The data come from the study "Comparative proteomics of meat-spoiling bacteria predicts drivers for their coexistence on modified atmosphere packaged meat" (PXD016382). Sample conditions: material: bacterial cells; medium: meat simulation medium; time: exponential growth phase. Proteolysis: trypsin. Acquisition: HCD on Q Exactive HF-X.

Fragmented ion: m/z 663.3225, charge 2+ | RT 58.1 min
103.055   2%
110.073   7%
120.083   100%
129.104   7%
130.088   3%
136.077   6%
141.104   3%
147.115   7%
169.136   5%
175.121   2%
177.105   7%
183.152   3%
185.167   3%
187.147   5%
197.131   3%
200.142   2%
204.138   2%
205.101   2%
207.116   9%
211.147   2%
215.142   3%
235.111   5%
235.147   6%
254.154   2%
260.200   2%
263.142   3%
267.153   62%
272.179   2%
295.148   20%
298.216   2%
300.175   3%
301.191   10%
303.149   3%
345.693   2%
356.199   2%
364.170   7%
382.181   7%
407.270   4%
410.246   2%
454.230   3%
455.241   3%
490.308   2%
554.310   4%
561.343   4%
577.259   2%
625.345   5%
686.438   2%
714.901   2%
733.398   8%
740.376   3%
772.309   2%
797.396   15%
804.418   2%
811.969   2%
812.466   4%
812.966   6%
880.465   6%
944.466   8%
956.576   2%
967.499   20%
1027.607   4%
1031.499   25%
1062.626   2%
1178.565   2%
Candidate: FFSFGDAM[Oxidation]FIK (prob. 99%)
PTMs: oxidation on M8
Monoisotopic mass: 1324.6162 Da
Mass error: +10.7 ppm
Intensity explained: 74%
Backbone bonds with an ion: 10 of 10
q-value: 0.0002
Neutral mass: 1324.630 Da
Stretches of unproven order: none
Assignments: imm F (120.08) | y1-H2O (129.10) | y1-NH3 (130.09) | y1 (147.12) | int(FG-CO) (177.11) | int(FG) (205.10) | int(FS-CO) (207.12) | int(FS) (235.11) | y2 (260.20) | a2 (267.15) | b2 (295.15) | b3-H2O (364.17) | b3 (382.18) | y3 (407.27) | y4-CH4SO (490.31) | y4 (554.31) | y5-CH4SO (561.34) | y5 (625.35) | y7-CH4SO (733.40) | y6 (740.38) | y7 (797.40) | y8-CH4SO (880.47) | y8 (944.47) | y9-CH4SO (967.50) | y9 (1031.50) | y10 (1178.57)